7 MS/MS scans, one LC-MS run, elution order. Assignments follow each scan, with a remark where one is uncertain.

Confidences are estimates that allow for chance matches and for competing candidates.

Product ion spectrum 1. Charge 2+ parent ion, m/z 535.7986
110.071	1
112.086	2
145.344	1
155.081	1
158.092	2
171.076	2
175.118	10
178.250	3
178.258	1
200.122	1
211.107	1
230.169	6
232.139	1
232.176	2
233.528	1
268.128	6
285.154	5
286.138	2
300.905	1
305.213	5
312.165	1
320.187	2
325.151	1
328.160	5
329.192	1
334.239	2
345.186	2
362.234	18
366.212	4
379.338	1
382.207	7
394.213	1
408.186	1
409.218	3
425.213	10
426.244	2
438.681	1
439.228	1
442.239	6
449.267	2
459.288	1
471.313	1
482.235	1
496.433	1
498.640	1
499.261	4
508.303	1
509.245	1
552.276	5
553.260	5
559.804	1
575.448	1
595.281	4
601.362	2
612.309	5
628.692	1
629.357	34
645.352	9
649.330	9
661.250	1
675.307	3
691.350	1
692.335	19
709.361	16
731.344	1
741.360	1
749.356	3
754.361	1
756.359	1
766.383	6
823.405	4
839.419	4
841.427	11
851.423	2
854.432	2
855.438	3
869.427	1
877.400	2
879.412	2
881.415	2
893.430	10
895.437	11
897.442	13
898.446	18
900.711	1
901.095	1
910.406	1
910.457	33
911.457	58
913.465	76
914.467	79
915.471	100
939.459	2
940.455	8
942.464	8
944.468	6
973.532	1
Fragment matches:
- 112.086: imm(R-NH3)
- 158.092: y1-NH3
- 175.118: y1
- 232.139: y2
- 305.213: intact tag
- 328.160: y3-NH3
- 334.239: a1
- 345.186: y3
- 362.234: b1
- 425.213: y4-NH3
- 442.239: y4
- 459.288: b2
- 482.235: y5-NH3
- 499.261: y5
- 595.281: y6-NH3
- 601.362: a4
- 612.309: y6
- 629.357: b4
- 692.335: y7-NH3
- 709.361: y7
Match: [TMTpro]-GPP[Oxidation]GPP[Oxidation]GR
Est. probability: 70%

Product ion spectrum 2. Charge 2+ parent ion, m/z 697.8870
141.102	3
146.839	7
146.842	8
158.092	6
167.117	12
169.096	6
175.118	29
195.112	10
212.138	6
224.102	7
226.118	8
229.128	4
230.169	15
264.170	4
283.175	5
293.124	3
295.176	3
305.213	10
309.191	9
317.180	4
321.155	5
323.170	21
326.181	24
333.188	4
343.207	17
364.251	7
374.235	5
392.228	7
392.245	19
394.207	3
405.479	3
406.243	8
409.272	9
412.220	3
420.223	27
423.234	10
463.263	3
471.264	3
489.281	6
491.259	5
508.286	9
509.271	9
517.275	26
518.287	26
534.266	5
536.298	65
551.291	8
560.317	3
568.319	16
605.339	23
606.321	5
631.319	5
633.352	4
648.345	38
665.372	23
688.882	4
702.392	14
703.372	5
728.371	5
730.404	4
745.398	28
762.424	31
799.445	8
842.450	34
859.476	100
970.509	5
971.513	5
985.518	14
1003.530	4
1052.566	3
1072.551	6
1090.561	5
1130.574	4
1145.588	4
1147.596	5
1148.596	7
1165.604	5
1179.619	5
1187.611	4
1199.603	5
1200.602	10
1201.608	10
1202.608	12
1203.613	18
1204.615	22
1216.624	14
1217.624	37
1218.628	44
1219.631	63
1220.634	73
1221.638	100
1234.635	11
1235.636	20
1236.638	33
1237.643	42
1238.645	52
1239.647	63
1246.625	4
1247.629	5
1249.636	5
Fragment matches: no ion series assigned
Match: unidentified

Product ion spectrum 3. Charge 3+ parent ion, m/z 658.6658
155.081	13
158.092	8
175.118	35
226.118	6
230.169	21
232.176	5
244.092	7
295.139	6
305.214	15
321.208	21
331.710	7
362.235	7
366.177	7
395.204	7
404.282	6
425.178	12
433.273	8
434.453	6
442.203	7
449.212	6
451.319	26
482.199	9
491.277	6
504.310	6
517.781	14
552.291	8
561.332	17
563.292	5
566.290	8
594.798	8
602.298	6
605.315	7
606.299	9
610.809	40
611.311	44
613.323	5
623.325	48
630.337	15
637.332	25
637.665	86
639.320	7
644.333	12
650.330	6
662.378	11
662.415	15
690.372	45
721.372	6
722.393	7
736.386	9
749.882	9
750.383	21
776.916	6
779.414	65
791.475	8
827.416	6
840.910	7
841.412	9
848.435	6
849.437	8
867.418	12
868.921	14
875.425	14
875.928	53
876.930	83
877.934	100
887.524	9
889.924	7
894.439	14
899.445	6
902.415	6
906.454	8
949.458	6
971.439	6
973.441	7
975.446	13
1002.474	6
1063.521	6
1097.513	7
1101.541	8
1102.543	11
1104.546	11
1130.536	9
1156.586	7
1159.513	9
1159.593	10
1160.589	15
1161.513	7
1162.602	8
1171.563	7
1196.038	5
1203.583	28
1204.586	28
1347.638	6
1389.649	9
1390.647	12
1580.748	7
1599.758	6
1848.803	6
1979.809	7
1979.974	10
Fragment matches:
- 158.092: y1-NH3
- 175.118: y1
- 305.214: intact tag
- 362.235: b1
- 433.273: b2
- 504.310: b3
- 561.332: b4
- 566.290: b9++
- 594.798: b10++
- 644.333: b11++
- 662.378: a5
- 690.372: b5
- 721.372: b13++
- 749.882: b14++
- 1097.513: y11-NH3
- 1171.563: y12
Match: [TMTpro]-GAAGEP[Oxidation]GRDGVPGGP[Oxidation]GMR
Est. probability: 30%

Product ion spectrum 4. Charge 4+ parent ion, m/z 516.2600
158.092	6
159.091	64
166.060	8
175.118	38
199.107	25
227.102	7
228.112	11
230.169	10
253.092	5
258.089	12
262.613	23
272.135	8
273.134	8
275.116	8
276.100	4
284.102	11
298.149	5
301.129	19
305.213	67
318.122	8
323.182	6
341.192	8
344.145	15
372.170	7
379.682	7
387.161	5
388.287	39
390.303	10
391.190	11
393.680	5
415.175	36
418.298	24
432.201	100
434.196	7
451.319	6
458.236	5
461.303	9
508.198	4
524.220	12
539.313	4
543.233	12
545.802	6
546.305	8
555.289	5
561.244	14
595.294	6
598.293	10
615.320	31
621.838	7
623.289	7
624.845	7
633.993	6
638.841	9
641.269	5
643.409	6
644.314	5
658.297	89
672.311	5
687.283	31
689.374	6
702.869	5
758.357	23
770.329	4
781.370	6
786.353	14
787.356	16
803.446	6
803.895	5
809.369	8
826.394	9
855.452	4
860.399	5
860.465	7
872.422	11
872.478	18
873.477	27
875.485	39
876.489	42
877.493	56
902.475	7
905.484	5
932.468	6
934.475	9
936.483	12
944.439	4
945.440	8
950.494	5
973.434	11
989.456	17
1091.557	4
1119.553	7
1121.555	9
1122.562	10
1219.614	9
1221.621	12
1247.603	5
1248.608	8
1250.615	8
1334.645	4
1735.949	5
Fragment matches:
- 158.092: y1-NH3
- 159.091: imm(W)
- 175.118: y1
- 273.134: a2
- 301.129: b2
- 305.213: intact tag
- 318.122: y2-NH3
- 344.145: b5++
- 387.161: int. DRD
- 393.680: b6++
- 415.175: y3-NH3
- 432.201: y3
- 524.220: int. HDRD
- 543.233: y4-H2O
- 545.802: y6++
- 561.244: y4
- 638.841: y7++
- 641.269: y5-NH3
- 658.297: y5
- 687.283: b5
- 702.869: b8++
- 758.357: a6
- 786.353: b6
Match: YHDRDVWK[TMTpro]PEPC[Carbamidomethyl]R
Est. probability: 99%
Precursor mass error: -3.2 ppm; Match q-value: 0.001; Order not shown by the fragments: Y1-H2, D3-D5, P11-C12

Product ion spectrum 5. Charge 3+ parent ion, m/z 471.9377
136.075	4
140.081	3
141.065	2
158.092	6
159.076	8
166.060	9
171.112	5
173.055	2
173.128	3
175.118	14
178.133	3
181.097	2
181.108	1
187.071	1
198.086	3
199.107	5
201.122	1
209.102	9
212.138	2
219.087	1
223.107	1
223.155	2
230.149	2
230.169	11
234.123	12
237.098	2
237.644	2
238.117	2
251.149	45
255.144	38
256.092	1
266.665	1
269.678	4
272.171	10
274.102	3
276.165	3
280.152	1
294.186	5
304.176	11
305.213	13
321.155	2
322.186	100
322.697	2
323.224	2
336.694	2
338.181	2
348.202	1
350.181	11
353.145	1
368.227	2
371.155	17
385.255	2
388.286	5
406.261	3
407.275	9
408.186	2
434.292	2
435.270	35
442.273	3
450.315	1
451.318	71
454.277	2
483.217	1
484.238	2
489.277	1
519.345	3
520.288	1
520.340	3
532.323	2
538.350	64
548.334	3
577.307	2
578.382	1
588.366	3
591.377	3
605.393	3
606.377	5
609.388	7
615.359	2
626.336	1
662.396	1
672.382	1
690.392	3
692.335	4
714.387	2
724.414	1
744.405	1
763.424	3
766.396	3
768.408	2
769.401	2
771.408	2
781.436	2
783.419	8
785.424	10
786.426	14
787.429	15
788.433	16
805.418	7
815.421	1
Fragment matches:
- 141.065: int. TG-H2O
- 159.076: int. TG
- 171.112: int. PT-CO
- 173.055: int. GD
- 181.097: int. PT-H2O
- 181.108: int. HA-CO
- 187.071: int. DA
- 199.107: int. PT
- 209.102: int. HA
- 223.155: a2
- 251.149: b2
- 256.092: int. TGD-H2O
- 266.665: b5++
- 269.678: y2++
- 274.102: int. TGD
- 304.176: b3-H2O
- 305.213: intact tag
- 322.186: b3
- 336.694: b7-H2O++
- 371.155: int. PTGD
- 407.275: a4
- 434.292: y1-NH3
- 435.270: b4
- 451.318: y1
- 520.340: y2-H2O
- 532.323: b5
- 538.350: y2
- 591.377: y3-H2O
- 609.388: y3
- 615.359: b6-H2O
- 662.396: a7
- 672.382: b7-H2O
- 690.392: b7
- 724.414: y4
- 763.424: y5-H2O
- 781.436: y5
- 805.418: b8
Match: IHALPTGDASK[TMTpro]
Est. probability: 99%
Precursor mass error: -2.5 ppm; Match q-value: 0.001; Order not shown by the fragments: I1-H2

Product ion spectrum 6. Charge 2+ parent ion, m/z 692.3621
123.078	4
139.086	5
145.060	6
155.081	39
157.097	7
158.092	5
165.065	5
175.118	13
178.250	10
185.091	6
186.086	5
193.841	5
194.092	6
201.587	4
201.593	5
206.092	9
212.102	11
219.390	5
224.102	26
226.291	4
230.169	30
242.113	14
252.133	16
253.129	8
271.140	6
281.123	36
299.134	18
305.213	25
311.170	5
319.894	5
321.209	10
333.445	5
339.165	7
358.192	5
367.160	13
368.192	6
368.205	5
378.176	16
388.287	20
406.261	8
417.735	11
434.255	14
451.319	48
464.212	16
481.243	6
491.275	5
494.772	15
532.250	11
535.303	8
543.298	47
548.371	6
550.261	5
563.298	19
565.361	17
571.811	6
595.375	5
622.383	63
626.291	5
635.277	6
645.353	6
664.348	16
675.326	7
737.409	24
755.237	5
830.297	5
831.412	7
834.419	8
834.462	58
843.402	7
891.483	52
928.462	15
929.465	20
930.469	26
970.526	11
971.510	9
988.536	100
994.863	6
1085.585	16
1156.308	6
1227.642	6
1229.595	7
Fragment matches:
- 145.060: int. SG
- 155.081: b2
- 157.097: int. PS-CO
- 185.091: int. PS
- 224.102: b3-H2O
- 242.113: b3
- 252.133: int. GPP
- 271.140: a4
- 281.123: b4-H2O
- 299.134: b4
- 305.213: intact tag
- 339.165: int. PSGP
- 367.160: int. PGPD
- 378.176: b5-H2O
- 451.319: y1
- 464.212: int. PPGPD
- 494.772: y7++
- 532.250: b7-H2O
- 543.298: y8++
- 550.261: b7
- 563.298: y9-NH3++
- 565.361: y2
- 571.811: y9++
- 622.383: y3
- 737.409: y4
- 834.462: y5
- 891.483: y6
- 970.526: y7-H2O
- 971.510: y7-NH3
- 988.536: y7
- 1085.585: y8
Match: GPSGPPGPDGNK[TMTpro]
Est. probability: 99%
Precursor mass error: -1.3 ppm; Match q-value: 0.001; Order not shown by the fragments: G1-P2

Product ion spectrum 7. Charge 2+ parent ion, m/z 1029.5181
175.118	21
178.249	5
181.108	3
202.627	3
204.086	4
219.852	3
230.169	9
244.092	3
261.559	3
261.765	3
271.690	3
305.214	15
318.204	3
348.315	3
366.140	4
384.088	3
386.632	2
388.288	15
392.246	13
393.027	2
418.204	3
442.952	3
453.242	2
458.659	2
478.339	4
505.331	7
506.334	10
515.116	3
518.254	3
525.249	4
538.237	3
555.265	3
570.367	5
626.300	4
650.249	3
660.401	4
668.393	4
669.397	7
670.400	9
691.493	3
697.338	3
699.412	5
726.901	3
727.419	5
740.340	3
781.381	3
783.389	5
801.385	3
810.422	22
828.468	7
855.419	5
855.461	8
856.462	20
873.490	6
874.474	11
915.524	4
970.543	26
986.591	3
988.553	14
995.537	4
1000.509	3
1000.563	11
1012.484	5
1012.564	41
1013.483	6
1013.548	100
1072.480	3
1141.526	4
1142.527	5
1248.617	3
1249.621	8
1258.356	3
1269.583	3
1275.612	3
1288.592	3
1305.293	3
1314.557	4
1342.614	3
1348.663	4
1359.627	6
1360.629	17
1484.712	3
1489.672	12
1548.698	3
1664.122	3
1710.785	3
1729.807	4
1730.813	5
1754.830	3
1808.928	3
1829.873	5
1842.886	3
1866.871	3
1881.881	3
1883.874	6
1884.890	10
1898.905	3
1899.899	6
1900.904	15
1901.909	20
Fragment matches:
- 175.118: y1
- 305.214: intact tag
- 418.204: y3
- 538.237: y4-NH3
- 555.265: y4
- 570.367: b2
- 626.300: y5
- 697.338: y6
- 699.412: b3
- 810.422: y7
- 1012.484: y9
- 1013.483: y9 M+1
- 1141.526: y10
- 1142.527: y10 M+1
- 1248.617: b8
- 1288.592: y11
- 1342.614: y12-NH3
- 1359.627: y12
Match: K[TMTpro]HEAFESDLAAHQDR
Est. probability: 55%
Other contenders: [TMTpro]-KHEAFESDLAAHQDR (30%)
The doubt is over which residue is modified.

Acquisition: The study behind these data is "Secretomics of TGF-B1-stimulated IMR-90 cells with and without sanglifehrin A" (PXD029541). In terms of species, the sample is from Homo sapiens. The study asks whether the natural product sanglifehrin A, which targets the collagen chaperone cyclophilin B, reduces collagen secretion by activated myofibroblasts. The secreted proteins of TGF-beta1-stimulated IMR-90 lung fibroblasts, with and without sanglifehrin A, were profiled by TMT-labelled quantitative proteomics. Each run holds a fraction of one multiplexed pool. Conditioned medium (secretome) of IMR-90 fibroblasts; trypsin digestion, TMT labelling, pooling and fractionation; LC-MS/MS on an Orbitrap Fusion Lumos. Digest: trypsin.